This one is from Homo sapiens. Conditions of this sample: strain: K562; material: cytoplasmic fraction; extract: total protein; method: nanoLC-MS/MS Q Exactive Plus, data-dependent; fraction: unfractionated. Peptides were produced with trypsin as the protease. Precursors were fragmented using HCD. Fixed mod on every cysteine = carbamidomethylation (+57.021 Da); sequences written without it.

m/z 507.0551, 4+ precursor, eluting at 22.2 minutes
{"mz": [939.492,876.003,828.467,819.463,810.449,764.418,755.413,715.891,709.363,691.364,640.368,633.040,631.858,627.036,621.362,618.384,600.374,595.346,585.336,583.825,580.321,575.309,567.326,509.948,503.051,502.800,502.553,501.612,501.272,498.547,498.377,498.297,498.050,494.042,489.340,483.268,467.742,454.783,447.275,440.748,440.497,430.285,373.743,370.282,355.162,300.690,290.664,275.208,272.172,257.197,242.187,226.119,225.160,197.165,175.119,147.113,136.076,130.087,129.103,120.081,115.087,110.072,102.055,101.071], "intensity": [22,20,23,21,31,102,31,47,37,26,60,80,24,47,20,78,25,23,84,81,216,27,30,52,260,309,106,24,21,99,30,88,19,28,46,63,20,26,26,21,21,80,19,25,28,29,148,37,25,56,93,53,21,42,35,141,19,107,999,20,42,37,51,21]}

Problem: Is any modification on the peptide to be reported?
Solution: No reportable modification.

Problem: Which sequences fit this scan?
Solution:
1. KLKKPPTDEELKETIKK (confidence 99%)

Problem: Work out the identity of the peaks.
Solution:
* 147.113 = y1
* 275.208 = y2
* 489.340 = y4
* 618.384 = y5
* 373.743 = y6^2
* 430.285 = y7^2
* 715.891 = y12^2
* 764.418 = y13^2
* 509.948 = y13^3
* 828.467 = y14^2
* 595.346 = y15^3
* 633.040 = y16^3
* 242.187 = b2
* 370.282 = b3
* 498.377 = b4
* 454.783 = b8^2
* 583.825 = b10^2
* 640.368 = b11^2
* 819.463 = b14^2
* 876.003 = b15^2
* 627.036 = b16^3
* 129.103 = y1-18
* 130.087 = y1-17
* 257.197 = y2-18
* 600.374 = y5-18
* 300.690 = y5-18^2
* 755.413 = y13-18^2
* 225.160 = b2-17
* 575.309 = b10-17^2
* 631.858 = b11-17^2
* 810.449 = b14-18^2
* 502.553 = prec-18^4
* 502.800 = prec-17^4
* 102.055 = immonium E
* 503.051 = prec-17^4 13C